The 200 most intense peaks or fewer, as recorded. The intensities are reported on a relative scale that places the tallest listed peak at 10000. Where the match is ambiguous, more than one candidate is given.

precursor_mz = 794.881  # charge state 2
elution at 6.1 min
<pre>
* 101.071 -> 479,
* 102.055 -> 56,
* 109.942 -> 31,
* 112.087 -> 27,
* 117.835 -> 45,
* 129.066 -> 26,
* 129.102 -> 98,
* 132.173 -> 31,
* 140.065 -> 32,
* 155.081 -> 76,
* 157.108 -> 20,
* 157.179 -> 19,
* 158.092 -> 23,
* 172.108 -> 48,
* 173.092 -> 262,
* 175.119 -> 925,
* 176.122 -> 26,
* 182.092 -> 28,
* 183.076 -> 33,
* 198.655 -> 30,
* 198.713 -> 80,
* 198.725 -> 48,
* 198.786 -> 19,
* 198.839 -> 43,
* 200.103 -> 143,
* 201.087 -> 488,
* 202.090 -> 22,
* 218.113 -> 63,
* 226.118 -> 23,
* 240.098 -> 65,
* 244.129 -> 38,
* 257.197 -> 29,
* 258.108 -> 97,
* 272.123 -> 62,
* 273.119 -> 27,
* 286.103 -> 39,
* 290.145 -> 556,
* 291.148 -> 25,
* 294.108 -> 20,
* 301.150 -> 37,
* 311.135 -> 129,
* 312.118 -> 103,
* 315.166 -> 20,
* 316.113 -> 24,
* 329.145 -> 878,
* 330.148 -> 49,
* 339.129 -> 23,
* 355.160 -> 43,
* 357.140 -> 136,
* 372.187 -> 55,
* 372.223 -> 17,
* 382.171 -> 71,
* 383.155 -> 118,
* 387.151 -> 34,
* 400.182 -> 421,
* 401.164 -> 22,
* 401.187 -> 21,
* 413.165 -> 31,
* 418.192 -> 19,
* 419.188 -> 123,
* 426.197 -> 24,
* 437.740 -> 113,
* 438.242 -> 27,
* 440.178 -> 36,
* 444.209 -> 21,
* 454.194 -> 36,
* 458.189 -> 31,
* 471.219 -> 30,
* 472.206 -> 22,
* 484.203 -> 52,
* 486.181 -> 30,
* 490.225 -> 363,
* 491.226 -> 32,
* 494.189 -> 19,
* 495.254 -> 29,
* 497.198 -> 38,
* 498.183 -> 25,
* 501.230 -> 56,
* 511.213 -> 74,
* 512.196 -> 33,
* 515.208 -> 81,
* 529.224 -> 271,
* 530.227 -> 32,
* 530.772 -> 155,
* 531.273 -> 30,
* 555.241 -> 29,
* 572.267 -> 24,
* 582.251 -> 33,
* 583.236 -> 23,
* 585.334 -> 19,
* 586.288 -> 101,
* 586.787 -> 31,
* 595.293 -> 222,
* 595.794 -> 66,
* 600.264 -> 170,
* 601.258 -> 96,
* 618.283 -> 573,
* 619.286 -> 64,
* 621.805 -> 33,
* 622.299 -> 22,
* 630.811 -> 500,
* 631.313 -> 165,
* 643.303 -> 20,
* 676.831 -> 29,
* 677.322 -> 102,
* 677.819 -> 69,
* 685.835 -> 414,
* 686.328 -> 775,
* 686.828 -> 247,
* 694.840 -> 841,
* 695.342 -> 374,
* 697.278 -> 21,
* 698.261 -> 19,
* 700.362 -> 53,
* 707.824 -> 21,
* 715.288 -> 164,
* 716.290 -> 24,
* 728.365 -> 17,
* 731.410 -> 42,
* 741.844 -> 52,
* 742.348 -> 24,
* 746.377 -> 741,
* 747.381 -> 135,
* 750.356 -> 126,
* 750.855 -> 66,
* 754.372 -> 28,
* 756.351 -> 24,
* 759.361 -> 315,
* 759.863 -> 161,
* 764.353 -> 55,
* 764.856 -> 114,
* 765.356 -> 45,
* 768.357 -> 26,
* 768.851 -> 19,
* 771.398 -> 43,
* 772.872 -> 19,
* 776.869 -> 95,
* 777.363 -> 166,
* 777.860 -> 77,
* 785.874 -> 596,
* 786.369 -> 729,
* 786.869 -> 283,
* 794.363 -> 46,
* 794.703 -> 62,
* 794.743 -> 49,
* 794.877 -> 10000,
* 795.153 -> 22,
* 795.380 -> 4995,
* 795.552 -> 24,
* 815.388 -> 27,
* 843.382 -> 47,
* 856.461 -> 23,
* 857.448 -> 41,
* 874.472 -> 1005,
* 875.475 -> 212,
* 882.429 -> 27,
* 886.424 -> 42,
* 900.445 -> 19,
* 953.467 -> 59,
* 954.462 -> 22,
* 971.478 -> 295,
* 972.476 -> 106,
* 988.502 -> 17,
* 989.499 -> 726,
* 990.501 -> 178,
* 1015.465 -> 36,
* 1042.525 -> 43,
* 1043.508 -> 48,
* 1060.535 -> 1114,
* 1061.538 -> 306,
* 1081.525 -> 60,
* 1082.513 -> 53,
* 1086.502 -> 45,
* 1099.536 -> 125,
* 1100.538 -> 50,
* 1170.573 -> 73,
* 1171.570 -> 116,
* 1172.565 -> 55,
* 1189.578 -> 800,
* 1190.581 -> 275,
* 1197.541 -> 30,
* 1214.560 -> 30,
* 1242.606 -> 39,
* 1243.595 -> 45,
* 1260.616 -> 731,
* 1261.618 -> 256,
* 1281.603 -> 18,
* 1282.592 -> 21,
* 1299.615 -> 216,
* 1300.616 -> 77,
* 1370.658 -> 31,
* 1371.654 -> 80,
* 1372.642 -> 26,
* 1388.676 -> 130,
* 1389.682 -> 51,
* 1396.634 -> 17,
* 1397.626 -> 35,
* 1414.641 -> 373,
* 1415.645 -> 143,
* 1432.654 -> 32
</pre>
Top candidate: AEQAEADKKQAEDR [near certain]
Calculated monoisotopic mass: 1587.7489 Da; Share of listed intensity explained: 92%; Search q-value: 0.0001; Protein match: Tropomyosin beta chain (TPM2, P07951); Taxon: Homo sapiens
Ion assignments:
y1 +R 175.119
y2 +D 290.145
y3 +E 419.188
y4 +A 490.225
y5 +Q 618.283
y6 +K 746.377
y7 +K 874.472
y7^2 437.740
y8 +D 989.499
y8^2 495.254
y9 +A 1060.535
y9^2 530.772
y10 +E 1189.578
y10^2 595.293
y11 +A 1260.616
y11^2 630.811
y12 +Q 1388.676
y12^2 694.840
y13^2 +E 759.361
b2 +AE 201.087
b3 +Q 329.145
b4 +A 400.182
b5 +E 529.224
b6 +A 600.264
b7 +D 715.288
b8 +K 843.382
b9 +K 971.478
b10 +Q 1099.536
b11 +A 1170.573
b12 +E 1299.615
b13 +D 1414.641
b13^2 707.824
y1-H2O 157.108
y1-NH3 158.092
y2-NH3 273.119
y5-NH3 601.258
y6-H2O 728.365
y7-H2O 856.461
y7-NH3 857.448
y9-H2O 1042.525
y9-NH3 1043.508
y10-H2O 1171.570
y10-H2O^2 586.288
y11-H2O 1242.606
y11-NH3 1243.595
y11-H2O^2 621.805
y11-NH3^2 622.299
y12-H2O 1370.658
y12-NH3 1371.654
y12-H2O^2 685.835
y12-NH3^2 686.328
y13-H2O^2 750.356
b2-H2O 183.076
b3-H2O 311.135
b3-NH3 312.118
b4-H2O 382.171
b4-NH3 383.155
b5-H2O 511.213
b5-NH3 512.196
b6-H2O 582.251
b6-NH3 583.236
b7-H2O 697.278
b7-NH3 698.261
b9-H2O 953.467
b10-H2O 1081.525
b10-NH3 1082.513
b12-H2O 1281.603
b12-NH3 1282.592
b13-H2O 1396.634
b13-NH3 1397.626
a2 173.092
a3 301.150
a4 372.187
a5 501.230
a6 572.267
a8 815.388
parent-H2O^2 785.874
parent-NH3^2 786.369
parent^2 794.877
int QA-CO 172.108
int QA 200.103
int EQ-H2O 240.098
int DK 244.129
int KK 257.197
int EQ 258.108
int AEA 272.123
int ADK 315.166
int EAD 316.113
int DKK 372.223
int AEAD 387.151
int EADK 444.209
int EQAE 458.189
Imm-Q 101.071
Imm-E 102.055
Imm-R-NH3 112.087
y1 M+1 176.122
b2 M+1 202.090
y2 M+1 291.148
b3 M+1 330.148
b4 M+1 401.187
y7^2 M+1 438.242
y4 M+1 491.226
b5 M+1 530.227
y9^2 M+1 531.273
y10-H2O^2 M+1 586.787
y10^2 M+1 595.794
y5 M+1 619.286
y11^2 M+1 631.313
y12-NH3^2 M+1 686.828
y12^2 M+1 695.342
b7 M+1 716.290
y6 M+1 747.381
y13-H2O^2 M+1 750.855
y13^2 M+1 759.863
parent-NH3^2 M+1 786.869
parent^2 M+1 795.380
y7 M+1 875.475
b9 M+1 972.476
y8 M+1 990.501
y9 M+1 1061.538
b10 M+1 1100.538
y10-H2O M+1 1172.565
y10 M+1 1190.581
y11 M+1 1261.618
b12 M+1 1300.616
y12 M+1 1389.682
b13 M+1 1415.645

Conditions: organism=Homo sapiens. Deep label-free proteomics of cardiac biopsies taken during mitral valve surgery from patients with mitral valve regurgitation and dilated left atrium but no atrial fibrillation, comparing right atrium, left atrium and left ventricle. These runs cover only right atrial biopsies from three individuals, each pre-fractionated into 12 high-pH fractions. Experimental condition: material: right atrium biopsy; clinical group: mitral valve regurgitation; fraction: 4. Proteolysis was carried out with trypsin. Setup: Q Exactive, HCD.